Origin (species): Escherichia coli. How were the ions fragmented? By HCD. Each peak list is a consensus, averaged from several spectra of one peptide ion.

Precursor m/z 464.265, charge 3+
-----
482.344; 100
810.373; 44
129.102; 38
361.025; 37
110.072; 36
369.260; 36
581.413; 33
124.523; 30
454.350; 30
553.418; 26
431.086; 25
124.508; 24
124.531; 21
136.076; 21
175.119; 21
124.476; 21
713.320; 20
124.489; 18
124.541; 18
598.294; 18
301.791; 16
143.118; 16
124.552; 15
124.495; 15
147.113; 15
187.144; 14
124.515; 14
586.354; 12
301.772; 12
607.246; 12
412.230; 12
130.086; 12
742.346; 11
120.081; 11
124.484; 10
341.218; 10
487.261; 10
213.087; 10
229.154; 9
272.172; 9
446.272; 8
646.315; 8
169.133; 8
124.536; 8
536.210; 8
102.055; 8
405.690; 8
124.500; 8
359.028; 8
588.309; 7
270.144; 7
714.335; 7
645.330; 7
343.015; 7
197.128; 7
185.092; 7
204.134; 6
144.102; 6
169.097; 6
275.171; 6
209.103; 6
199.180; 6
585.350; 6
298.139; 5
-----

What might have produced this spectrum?
RVIIVPDGEHAGK
Assignment confidence: 0.99

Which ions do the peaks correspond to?
- immonium E, 102.055
- immonium H, 110.072
- b2-NH3++, 120.081
- y1-H2O, 129.102
- y1-NH3, 130.086
- y1, 147.113
- y2, 204.134
- y3, 275.171
- b3, 369.260
- y8++, 405.690
- y4, 412.230
- a4, 454.350
- b4, 482.344
- int PDGEH, 536.210
- a5, 553.418
- b5, 581.413
- y6, 598.294
- int PDGEHA, 607.246
- y7, 713.320
- y7 M+1, 714.335
- y8, 810.373

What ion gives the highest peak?
Peak at m/z 482.344, assigned b4: the first 4 residues (RVII), charge 1+.

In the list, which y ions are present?
y1, y2, y3, y4, y6, y7 and y8.

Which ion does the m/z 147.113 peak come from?
Peak m/z 147.113 -> y1: the last residue (K), charge 1+.